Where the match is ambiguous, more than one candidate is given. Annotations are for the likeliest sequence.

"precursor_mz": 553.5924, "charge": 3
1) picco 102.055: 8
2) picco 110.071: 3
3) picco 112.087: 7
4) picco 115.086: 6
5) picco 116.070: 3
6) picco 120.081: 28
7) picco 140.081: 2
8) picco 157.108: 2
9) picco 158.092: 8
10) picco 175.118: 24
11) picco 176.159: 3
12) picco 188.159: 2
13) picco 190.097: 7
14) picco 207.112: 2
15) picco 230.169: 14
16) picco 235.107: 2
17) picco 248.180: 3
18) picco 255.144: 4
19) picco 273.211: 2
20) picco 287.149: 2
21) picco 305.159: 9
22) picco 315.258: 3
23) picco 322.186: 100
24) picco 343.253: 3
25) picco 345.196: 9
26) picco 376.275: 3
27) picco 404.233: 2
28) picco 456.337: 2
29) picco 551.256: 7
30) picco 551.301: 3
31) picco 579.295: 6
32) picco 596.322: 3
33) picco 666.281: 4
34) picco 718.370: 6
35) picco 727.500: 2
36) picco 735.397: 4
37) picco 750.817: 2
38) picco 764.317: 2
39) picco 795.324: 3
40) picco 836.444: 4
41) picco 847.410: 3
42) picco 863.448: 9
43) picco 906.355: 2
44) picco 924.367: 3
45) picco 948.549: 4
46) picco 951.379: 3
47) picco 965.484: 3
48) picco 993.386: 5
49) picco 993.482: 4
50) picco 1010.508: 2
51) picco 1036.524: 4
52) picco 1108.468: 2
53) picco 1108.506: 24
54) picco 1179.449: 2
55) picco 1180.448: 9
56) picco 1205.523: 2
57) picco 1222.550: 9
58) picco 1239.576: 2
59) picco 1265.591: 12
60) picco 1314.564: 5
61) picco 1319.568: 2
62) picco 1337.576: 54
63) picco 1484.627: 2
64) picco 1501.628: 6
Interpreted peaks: y(2) 322.19 | b(9) 1337.58 | imm. F 120.08 | y(1) 175.12 | b(7) 1108.51 | whole tag 230.17 | b(8) 1222.55 | y(2)-NH3 305.16 | b(1) 345.20 | y(1)-NH3 158.09 | imm. E 102.06 | y(4) 551.26 | imm. R-NH3 112.09 | b(3) 579.30 | b(4)-NH3 718.37 | y(10) 1314.56 | b(6) 993.48 | b(4) 735.40 | y(5) 666.28 | b(5)-NH3 847.41 | y(7) 924.37 | y(6) 795.32 | a(6) 965.48 | a(3) 551.30 | a(2) 404.23 | int. SF 235.11 | b(9)-H2O 1319.57 | int. SF-CO 207.11 | y(1)-H2O 157.11 | y(7)-H2O 906.36 | b(8)-NH3 1205.52
Top hit: (tmt)-DSFREEDNDFR (confidence 99%)
Mods: a TMT 6/10/11-plex tag on the N-terminus; Chemical formula: C67[13C]4H104N19[15N]O26; Calculated monoisotopic mass: 1657.7535 Da; Precursor error: +1.1 ppm; Share of listed intensity explained: 74%; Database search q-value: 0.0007

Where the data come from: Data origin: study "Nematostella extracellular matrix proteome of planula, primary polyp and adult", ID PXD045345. Sample source (organism): Nematostella vectensis. Conditions of this sample: material: decellularized mesoglea (extracellular matrix). Digestion enzyme: trypsin. Analysis was carried out on Q Exactive.